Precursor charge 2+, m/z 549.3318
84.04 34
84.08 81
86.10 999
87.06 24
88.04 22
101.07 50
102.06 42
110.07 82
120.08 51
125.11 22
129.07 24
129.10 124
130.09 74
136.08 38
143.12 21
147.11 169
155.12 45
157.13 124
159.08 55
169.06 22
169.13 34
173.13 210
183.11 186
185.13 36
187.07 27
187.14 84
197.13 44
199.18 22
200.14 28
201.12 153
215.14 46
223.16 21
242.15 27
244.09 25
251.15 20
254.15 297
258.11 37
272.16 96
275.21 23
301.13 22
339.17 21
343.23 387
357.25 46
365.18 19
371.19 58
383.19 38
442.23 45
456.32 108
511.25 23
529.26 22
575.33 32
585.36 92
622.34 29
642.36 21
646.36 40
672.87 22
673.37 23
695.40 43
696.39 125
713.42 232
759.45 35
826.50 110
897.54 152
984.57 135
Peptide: LSAIQELPVK (99%)
Mods: none; Chemical formula: C50H88N12O15; Precursor error: -0.1 ppm; Explained intensity: 81%; Bonds covered: 8 of 9; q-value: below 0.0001; Protein match: transketolase (CJ263_16815, A0A223V8W3); Precursor neutral mass: 1096.649 Da; Order taken from the database: P8-V9
Peaks accounted for: y1 +K 147.11 | y3 +PV 343.23 | y4 +L 456.32 | y5 +E 585.36 | y6 +Q 713.42 | y7 +I 826.50 | y8 +A 897.54 | y9 +S 984.57 | b2 +LS 201.12 | b3 +A 272.16 | y1-H2O 129.10 | y1-NH3 130.09 | y6-H2O 695.40 | y6-NH3 696.39 | b2-H2O 183.11 | b3-H2O 254.15 | a2 173.13 | internal-AI-CO 157.13 | internal-SA 159.08 | internal-PV-CO 169.13 | internal-AI 185.13 | internal-PV 197.13 | internal-IQ 242.15 | internal-QE 258.11 | internal-IQE 371.19 | internal-AIQE 442.23 | Imm-E-H2O 84.04 | Imm-K-NH3 84.08 | Imm-L/I 86.10 | Imm-Q 101.07 | Imm-E 102.06
Probable second peptide in the scan: EGITGAENILAHYKK, charge 3, m/z 548.63; its peaks: b2 187.07 | y2 275.21 | b6 529.26 | y4 575.33 | y5 646.36 | y6 759.45

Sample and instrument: Organism: Maribacter sp. MAR_2009_72. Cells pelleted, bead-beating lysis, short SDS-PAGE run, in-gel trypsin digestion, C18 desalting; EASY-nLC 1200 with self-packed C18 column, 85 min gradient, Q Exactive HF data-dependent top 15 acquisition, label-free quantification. Recorded for this sample: strain: MAR_2009_72 (DSM 29384); material: cells; medium: HaHa_100V with 0.3 g/L casamino acids; treatment: galactose; dose: 2 g/L; time: harvest at OD600 0.25. The sample was digested using trypsin. Acquired on Q Exactive HF with HCD.